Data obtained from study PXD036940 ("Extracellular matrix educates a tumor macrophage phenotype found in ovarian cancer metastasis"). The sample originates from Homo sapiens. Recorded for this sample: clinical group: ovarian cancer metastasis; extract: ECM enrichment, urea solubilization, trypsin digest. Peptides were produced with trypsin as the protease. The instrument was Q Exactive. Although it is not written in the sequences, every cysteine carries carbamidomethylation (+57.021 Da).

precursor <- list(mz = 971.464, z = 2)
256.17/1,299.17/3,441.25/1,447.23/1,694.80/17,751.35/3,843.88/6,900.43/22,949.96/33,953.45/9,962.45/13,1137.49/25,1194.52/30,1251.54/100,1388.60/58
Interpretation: (carb)-VLGQLHGGPSSCSATGTNR, very low
Precursor neutral mass: 1940.913 Da
Matched peaks:
- b2, 256.17
- internal LGQ, 299.17
- b4, 441.25
- y4, 447.23
- y14^2, 694.80
- y15^2, 751.35
- y17^2, 843.88
- y18^2, 900.43
- p-H2O^2, 962.45
- y11, 1137.49
- y12, 1194.52
- y13, 1251.54
- y14, 1388.60